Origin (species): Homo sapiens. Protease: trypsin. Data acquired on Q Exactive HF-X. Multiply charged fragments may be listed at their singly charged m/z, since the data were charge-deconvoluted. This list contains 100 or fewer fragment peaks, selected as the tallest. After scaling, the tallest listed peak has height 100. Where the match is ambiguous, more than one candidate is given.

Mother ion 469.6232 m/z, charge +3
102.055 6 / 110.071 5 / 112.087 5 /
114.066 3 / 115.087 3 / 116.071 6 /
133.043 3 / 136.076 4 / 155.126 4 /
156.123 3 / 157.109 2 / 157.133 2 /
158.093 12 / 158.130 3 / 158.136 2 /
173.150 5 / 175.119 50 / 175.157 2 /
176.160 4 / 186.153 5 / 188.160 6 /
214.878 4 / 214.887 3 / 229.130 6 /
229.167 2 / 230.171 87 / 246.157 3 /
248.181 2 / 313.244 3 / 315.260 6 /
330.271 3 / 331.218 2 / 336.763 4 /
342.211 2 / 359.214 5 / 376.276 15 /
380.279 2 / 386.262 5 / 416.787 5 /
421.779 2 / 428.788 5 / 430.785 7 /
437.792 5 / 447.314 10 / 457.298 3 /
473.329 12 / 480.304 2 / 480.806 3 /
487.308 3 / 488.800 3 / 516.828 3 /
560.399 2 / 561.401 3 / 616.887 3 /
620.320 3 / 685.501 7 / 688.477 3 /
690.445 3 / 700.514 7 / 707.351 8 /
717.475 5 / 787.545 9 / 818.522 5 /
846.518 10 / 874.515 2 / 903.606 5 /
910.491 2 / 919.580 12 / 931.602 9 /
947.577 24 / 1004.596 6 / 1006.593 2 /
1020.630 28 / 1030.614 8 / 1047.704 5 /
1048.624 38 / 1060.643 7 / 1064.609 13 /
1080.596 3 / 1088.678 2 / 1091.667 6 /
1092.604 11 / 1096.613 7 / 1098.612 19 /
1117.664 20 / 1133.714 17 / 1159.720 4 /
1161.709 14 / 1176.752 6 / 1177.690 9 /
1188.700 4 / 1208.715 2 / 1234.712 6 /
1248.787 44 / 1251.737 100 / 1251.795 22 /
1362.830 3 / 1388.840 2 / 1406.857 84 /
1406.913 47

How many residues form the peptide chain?
8 amino acid residues.

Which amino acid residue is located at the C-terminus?
Arginine, written R.

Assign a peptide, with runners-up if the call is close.
(+229.16)-IK(+229.16)SC(+57.02)TLAR
Certainty: 99%
Close rivals: none in contention

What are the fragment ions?
175.119 -> y1, 246.157 -> y2, 620.320 -> y5, 707.351 -> y6, 1064.609 -> y7, 700.514 -> b2, 787.545 -> b3, 947.577 -> b4, 1048.624 -> b5, 1161.709 -> b6, 157.109 -> y1-H2O, 158.093 -> y1-NH3, 229.130 -> y2-NH3, 342.211 -> y3-NH3, 1030.614 -> b5-H2O, 315.260 -> a1, 919.580 -> a4, 1020.630 -> a5, 1133.714 -> a6, 1406.857 -> precursor, 112.087 -> imm. R-NH3, 133.043 -> imm. C(cam), 230.171 -> tag ion